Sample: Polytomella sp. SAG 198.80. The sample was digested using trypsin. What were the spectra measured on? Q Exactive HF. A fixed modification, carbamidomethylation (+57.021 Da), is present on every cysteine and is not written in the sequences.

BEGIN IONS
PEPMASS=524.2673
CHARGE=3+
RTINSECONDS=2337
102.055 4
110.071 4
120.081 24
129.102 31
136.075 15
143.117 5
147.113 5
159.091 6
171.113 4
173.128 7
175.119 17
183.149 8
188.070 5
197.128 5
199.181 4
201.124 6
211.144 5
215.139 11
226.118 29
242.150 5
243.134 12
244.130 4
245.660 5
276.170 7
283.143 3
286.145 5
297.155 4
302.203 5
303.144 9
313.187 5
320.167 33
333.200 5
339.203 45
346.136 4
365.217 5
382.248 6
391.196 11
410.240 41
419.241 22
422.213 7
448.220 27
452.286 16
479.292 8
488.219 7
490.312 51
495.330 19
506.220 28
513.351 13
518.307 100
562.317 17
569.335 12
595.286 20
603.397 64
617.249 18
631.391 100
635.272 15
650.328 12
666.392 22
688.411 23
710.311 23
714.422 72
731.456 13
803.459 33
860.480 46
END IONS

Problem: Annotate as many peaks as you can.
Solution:
  448.220 y3
  595.286 y4
  710.311 y5
  320.167 b2
  419.241 b3
  518.307 b4
  631.391 b5
  303.144 b2-NH3
  714.422 b6-H2O
  490.312 a4
  603.397 a5
  391.196 int DFK
  506.220 int DFKD
  102.055 imm E
  120.081 imm F
  136.075 imm Y
  159.091 imm W

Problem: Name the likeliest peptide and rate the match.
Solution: YRVVLTEDFKDW [99%]